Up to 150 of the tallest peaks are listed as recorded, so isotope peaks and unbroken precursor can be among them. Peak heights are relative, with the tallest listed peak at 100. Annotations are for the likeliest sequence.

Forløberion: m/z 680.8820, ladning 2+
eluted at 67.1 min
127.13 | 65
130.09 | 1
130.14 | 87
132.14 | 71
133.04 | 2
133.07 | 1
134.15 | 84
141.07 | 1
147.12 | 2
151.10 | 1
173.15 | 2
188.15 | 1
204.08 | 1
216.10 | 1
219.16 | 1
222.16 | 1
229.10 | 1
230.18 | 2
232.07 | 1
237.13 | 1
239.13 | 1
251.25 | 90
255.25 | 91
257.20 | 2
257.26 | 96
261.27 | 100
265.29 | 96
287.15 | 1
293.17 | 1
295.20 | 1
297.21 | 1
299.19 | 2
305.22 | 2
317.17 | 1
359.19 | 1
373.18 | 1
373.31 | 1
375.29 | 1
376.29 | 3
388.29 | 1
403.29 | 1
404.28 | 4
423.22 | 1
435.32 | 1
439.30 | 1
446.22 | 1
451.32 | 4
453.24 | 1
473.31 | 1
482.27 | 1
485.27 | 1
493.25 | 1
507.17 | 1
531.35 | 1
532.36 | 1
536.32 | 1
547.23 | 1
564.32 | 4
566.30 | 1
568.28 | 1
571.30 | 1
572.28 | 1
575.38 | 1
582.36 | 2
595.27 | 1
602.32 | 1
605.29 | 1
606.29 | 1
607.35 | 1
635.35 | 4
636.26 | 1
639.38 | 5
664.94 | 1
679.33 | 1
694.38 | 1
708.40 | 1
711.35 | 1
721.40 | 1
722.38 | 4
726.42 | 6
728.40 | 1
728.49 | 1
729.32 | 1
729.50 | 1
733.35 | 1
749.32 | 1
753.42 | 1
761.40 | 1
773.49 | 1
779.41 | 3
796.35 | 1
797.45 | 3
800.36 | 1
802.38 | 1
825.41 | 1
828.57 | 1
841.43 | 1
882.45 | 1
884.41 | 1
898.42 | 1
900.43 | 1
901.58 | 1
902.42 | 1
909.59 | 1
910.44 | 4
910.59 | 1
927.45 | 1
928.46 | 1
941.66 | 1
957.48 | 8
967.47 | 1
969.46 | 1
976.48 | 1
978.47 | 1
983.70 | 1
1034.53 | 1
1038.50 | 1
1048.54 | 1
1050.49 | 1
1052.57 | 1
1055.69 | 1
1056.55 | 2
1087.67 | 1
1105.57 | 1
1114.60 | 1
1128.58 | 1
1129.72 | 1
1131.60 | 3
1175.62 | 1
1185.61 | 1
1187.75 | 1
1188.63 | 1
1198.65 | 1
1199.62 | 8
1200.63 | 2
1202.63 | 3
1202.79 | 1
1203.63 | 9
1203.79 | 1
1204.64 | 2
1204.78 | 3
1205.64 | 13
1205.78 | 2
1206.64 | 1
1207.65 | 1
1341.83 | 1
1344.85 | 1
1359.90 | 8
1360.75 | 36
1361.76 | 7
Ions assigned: y(1) +K(+304.21) (451.32) | y(2) +M (582.36) | y(3) +G (639.38) | y(4) +S (726.42) | y(5) +A (797.45) | y(6) +C(+57.02) (957.48) | b(1) +(+304.21)-V (404.28) | b(2) +C(+57.02) (564.32) | b(3) +A (635.35) | b(4) +S (722.38) | b(5) +G (779.41) | b(6) +M (910.44) | y(4)-H2O (708.40) | b(5)-H2O (761.40) | a(1) (376.29) | a(2) (536.32) | a(3) (607.35) | a(4) (694.38) | a(6) (882.45) | parent (1360.75) | tag ion (305.22) | reporter ion (127.13) | reporter ion (130.14) | reporter ion (132.14) | reporter ion (134.15) | parent isotope (1361.76)
Match: (+304.21)-VC(+57.02)ASGMK(+304.21) (prob. 90%)
Modified residues: a TMTpro tag on the N-terminus, carbamidomethylation on C2 and a TMTpro tag on K7 | Chemical formula: C45[13C]14H103N11[15N]4O16S2 | Precursor error: -0.4 ppm

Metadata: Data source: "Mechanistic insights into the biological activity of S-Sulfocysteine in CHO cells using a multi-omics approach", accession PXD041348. The sample was taken from Cricetulus griseus. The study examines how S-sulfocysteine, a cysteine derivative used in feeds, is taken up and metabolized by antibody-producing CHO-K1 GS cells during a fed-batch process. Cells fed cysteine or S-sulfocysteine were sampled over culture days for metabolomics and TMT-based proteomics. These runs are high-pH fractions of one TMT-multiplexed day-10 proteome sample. The sample: run type: fraction series; strain: CHO-K1 GS; material: cells; extract: tryptic peptides, high pH reversed-phase fraction; fraction: fraction 4. Proteins were digested with trypsin. The peptides were measured on timsTOF Pro.